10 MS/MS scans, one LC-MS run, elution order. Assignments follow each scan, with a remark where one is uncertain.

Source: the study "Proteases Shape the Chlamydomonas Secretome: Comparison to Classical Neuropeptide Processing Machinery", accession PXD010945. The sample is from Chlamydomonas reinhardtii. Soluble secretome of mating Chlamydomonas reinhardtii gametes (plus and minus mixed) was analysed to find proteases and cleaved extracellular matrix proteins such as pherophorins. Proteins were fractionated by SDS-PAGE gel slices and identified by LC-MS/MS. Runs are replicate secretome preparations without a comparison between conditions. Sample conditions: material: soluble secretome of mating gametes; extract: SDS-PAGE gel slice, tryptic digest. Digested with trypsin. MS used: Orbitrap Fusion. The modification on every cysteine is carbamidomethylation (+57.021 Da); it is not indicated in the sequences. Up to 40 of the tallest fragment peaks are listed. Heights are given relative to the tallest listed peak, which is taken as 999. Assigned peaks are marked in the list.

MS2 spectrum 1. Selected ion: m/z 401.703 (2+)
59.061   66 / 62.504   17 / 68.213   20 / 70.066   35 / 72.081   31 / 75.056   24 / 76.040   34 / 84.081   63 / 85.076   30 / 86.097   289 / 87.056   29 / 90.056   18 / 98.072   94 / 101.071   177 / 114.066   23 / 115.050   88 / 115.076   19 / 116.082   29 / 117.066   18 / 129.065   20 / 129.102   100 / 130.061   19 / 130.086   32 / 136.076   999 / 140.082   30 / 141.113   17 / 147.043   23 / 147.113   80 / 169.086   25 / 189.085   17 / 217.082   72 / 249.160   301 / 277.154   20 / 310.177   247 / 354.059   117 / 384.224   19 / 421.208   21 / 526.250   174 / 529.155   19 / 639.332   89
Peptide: none found

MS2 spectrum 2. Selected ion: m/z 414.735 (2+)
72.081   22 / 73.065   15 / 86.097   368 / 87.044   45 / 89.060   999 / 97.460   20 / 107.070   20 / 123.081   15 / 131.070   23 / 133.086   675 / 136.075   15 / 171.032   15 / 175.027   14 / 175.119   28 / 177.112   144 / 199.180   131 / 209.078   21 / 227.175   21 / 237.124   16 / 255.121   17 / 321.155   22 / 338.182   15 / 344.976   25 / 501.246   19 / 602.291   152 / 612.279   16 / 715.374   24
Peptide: none found

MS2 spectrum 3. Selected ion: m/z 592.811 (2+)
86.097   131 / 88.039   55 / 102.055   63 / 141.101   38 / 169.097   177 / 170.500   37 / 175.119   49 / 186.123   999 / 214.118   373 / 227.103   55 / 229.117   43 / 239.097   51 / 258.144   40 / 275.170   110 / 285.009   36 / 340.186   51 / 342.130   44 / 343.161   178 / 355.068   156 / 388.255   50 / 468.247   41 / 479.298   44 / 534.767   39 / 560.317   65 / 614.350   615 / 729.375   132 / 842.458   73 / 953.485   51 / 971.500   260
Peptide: none found

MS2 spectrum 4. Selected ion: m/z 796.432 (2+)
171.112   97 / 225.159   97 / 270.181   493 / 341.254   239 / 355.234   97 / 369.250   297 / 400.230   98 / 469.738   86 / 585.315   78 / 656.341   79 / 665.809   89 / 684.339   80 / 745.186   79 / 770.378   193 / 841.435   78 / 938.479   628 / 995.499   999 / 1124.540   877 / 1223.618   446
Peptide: none found

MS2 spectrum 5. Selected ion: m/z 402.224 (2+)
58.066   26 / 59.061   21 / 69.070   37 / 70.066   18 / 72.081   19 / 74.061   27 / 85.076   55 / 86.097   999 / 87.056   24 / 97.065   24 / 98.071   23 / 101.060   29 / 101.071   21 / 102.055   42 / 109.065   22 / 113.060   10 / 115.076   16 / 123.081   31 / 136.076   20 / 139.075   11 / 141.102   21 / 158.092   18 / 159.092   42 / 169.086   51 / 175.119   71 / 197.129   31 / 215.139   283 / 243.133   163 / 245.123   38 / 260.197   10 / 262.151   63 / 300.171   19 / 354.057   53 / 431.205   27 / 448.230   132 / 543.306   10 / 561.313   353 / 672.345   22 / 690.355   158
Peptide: unassigned

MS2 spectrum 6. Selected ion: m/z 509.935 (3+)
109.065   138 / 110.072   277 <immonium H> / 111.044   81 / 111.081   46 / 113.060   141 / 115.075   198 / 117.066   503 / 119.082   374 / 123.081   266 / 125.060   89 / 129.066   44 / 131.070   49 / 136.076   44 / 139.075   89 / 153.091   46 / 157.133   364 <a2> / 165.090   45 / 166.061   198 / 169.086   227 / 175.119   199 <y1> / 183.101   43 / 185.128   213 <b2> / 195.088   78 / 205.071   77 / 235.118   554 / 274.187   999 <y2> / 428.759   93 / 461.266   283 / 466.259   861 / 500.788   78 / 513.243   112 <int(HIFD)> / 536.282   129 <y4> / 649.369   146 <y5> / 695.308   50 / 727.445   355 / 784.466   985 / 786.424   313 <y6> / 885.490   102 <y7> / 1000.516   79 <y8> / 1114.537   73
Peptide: LAGATNDVHIFDVR, probability 0.99

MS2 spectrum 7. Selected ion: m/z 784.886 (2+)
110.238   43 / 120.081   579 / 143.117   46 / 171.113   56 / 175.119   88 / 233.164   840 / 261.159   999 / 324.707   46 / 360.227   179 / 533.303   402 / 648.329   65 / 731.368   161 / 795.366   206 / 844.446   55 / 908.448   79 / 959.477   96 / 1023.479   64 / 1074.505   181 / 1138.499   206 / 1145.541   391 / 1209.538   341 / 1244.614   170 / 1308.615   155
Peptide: no reliable match

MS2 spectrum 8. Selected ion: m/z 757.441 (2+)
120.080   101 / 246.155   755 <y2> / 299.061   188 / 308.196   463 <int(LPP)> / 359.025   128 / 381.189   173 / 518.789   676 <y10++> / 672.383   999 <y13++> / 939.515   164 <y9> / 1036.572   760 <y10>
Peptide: GLPPLPPTALPVDAR, probability 0.90

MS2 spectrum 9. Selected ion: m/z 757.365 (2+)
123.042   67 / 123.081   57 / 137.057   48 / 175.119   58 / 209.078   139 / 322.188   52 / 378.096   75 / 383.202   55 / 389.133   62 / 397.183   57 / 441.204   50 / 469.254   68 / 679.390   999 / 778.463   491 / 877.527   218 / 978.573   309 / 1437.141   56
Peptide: unknown

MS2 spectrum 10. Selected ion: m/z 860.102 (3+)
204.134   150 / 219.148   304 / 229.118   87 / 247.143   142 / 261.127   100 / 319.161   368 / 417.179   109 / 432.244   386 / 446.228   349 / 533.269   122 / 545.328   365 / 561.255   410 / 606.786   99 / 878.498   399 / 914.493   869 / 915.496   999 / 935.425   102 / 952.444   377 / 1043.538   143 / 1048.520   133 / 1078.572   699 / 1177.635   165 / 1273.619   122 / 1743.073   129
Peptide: no peptide assigned